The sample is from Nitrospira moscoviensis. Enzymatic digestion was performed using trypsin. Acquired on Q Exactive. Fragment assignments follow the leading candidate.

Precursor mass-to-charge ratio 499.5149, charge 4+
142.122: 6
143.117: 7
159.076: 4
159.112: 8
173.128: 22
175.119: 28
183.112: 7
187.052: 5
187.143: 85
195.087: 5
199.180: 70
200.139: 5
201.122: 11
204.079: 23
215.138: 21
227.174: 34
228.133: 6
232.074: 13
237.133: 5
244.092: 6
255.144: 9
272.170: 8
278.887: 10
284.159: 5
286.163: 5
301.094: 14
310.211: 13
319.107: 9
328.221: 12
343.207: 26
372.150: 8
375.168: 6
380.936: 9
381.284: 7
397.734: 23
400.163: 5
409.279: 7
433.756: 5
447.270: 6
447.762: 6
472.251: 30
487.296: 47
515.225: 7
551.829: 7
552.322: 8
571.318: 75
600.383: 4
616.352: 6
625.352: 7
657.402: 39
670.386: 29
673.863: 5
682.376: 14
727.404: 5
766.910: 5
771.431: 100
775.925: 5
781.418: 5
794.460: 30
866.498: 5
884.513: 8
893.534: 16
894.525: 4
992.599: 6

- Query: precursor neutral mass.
  1994.030 Da; that is (m/z − 1.00728) times 4.

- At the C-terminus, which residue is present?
  That is arginine (R).

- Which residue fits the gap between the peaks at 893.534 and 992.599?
  With a residue mass of 99.068, valine (V) matches the gap of 99.065.

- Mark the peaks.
  y1 (175.12), y4 (487.30), y5 (600.38), y6 (657.40), y7 (794.46), y7^2 (397.73), y8 (893.53), y8^2 (447.27), y9 (992.60), y11^2 (625.35), y12^2 (682.38), b2 (215.14), b3 (375.17), y10-18^2 (551.83), y10-17^2 (552.32), y11-18^2 (616.35), y12-17^2 (673.86), y14-17^2 (766.91), b5-18 (515.23), a2 (187.14), internal-C(+57.02)AS-18 (301.09), internal-C(+57.02)AS (319.11), internal-NEQ (372.15)

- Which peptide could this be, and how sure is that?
  TLC(+57.02)ASVNEQVVHGIPSKR - 99%
Further peaks fit a co-eluting peptide: LLTVVEAPR [z=2] - b2 (227.17), y2 (272.17), b3 (328.22), y3 (343.21), y4 (472.25), y5 (571.32), y6 (670.39), y7 (771.43), y8 (884.51)